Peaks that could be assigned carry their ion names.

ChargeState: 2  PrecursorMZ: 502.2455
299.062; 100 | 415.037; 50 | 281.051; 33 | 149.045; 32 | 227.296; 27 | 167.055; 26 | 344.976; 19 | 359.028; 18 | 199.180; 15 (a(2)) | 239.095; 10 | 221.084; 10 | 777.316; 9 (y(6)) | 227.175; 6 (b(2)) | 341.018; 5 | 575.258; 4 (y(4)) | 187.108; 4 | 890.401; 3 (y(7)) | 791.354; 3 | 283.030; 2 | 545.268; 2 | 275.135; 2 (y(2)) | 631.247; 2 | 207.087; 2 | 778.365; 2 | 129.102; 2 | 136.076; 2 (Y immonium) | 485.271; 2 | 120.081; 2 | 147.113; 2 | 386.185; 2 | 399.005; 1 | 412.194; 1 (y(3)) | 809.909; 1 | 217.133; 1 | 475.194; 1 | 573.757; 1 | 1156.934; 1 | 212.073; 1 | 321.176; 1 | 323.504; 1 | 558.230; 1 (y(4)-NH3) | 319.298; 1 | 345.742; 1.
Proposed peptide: IISDYHQQ
Confidence: medium
Lower-ranked matches: none close

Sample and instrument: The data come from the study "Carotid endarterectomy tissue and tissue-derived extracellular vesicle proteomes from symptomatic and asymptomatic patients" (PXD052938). Organism: Homo sapiens. Protein cleavage by trypsin. MS instrument: Orbitrap Exploris 480 | fragmentation: HCD.